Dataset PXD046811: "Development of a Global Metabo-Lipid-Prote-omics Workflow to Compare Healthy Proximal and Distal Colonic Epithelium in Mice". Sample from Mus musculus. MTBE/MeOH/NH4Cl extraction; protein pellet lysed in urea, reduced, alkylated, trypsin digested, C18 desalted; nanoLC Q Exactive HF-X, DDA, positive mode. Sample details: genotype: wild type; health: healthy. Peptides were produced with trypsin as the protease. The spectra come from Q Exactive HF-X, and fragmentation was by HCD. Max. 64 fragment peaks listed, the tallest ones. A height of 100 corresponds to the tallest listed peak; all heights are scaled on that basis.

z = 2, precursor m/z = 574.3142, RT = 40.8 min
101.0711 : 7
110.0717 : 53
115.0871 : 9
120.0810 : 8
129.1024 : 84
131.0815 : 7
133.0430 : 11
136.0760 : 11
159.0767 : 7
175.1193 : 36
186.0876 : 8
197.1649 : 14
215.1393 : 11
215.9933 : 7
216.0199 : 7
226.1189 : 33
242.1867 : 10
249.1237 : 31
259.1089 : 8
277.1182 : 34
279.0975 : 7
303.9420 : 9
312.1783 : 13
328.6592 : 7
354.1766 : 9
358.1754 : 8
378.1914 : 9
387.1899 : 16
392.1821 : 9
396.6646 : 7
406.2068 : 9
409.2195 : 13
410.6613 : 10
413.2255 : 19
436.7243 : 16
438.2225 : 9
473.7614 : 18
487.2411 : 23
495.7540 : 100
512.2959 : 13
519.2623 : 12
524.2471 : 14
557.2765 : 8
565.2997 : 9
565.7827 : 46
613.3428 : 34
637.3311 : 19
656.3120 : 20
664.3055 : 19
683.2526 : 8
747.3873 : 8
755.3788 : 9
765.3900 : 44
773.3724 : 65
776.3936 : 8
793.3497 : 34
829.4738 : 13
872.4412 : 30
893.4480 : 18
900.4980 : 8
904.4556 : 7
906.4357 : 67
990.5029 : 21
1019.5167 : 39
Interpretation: KLIETQMER
Match probability: 90%
Could also be: none close
Mods: none
Chemical formula: C48H86N14O16S
Calculated monoisotopic mass: 1146.6067 Da
Precursor mass error: +6.2 ppm
Matched intensity: 17%
Source protein: CCR4-NOT transcription complex subunit 3 (Cnot3, Q8K0V4)
Protein positions: 82-90
Taxon: Mus musculus
Observed mass: 1146.614 Da
Labelled peaks:
101.0711 : 7 "immonium Q"
110.0717 : 53 "?"
115.0871 : 9 "?"
120.0810 : 8 "?"
129.1024 : 84 "?"
131.0815 : 7 "?"
133.0430 : 11 "?"
136.0760 : 11 "?"
159.0767 : 7 "?"
175.1193 : 36 "y(1)+"
186.0876 : 8 "?"
197.1649 : 14 "?"
215.1393 : 11 "?"
215.9933 : 7 "?"
216.0199 : 7 "?"
226.1189 : 33 "?"
242.1867 : 10 "b(2)+"
249.1237 : 31 "?"
259.1089 : 8 "?"
277.1182 : 34 "?"
279.0975 : 7 "?"
303.9420 : 9 "?"
312.1783 : 13 "?"
328.6592 : 7 "?"
354.1766 : 9 "?"
358.1754 : 8 "?"
378.1914 : 9 "?"
387.1899 : 16 "?"
392.1821 : 9 "?"
396.6646 : 7 "?"
406.2068 : 9 "?"
409.2195 : 13 "?"
410.6613 : 10 "?"
413.2255 : 19 "?"
436.7243 : 16 "?"
438.2225 : 9 "?"
473.7614 : 18 "?"
487.2411 : 23 "?"
495.7540 : 100 "?"
512.2959 : 13 "?"
519.2623 : 12 "?"
524.2471 : 14 "?"
557.2765 : 8 "?"
565.2997 : 9 "precursor-H2O++"
565.7827 : 46 "?"
613.3428 : 34 "?"
637.3311 : 19 "?"
656.3120 : 20 "?"
664.3055 : 19 "y(5)+"
683.2526 : 8 "?"
747.3873 : 8 "?"
755.3788 : 9 "?"
765.3900 : 44 "?"
773.3724 : 65 "?"
776.3936 : 8 "?"
793.3497 : 34 "y(6)+"
829.4738 : 13 "?"
872.4412 : 30 "?"
893.4480 : 18 "?"
900.4980 : 8 "?"
904.4556 : 7 "?"
906.4357 : 67 "y(7)+"
990.5029 : 21 "?"
1019.5167 : 39 "y(8)+"